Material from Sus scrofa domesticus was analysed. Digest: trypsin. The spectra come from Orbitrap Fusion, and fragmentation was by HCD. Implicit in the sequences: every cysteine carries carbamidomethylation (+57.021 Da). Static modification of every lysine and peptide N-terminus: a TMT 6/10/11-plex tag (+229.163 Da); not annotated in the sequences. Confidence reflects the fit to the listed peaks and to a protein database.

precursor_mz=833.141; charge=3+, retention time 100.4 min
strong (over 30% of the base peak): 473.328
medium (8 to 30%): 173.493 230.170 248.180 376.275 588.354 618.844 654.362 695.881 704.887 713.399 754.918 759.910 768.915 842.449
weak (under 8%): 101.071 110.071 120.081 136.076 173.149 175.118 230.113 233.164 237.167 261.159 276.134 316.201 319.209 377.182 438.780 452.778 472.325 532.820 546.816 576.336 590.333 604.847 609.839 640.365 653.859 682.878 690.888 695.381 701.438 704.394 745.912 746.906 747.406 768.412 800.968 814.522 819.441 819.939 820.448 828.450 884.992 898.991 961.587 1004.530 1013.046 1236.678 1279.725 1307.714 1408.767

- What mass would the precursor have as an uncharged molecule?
  2496.401 Da, the result of (m/z minus 1.00728) times 3.

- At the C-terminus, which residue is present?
  K, lysine.

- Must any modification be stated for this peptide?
  No modifications to list.

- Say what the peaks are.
  101.07 [imm(Q)] | 120.08 [imm(F)] | 230.11 [TQ internal] | 230.17 [intact tag] | 233.16 [FL-28 internal] | 237.17 [y2^2+] | 261.16 [FL internal] | 276.13 [QF internal] | 376.28 [y1] | 377.18 [TQF internal] | 452.78 [b4^2+] | 473.33 [y2] | 546.82 [b6^2+] | 588.35 [y3] | 590.33 [b7^2+] | 609.84 [b8-18^2+] | 618.84 [b8^2+] | 654.36 [b9^2+] | 695.88 [b10-18^2+] | 701.44 [y4] | 704.89 [b10^2+] | 759.91 [b11-18^2+] | 768.92 [b11^2+] | 814.52 [y5] | 842.45 [b12^2+] | 898.99 [b13^2+] | 961.59 [y6] | 1004.53 [b15-17^2+] | 1013.05 [b15^2+] | 1236.68 [b8] | 1279.73 [a9] | 1307.71 [b9] | 1408.77 [b10]

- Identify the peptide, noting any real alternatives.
  TKSESTSGATQFLLDPK
Estimated confidence: 99%
Next best: none

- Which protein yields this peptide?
  MICOS complex subunit (APOOL, A0A8D1L910), residues 234 to 250; it is shared, with other genes numbering 2.

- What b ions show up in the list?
  b4, b6, b7, b8, b9, b10, b11, b12, b13 and b15.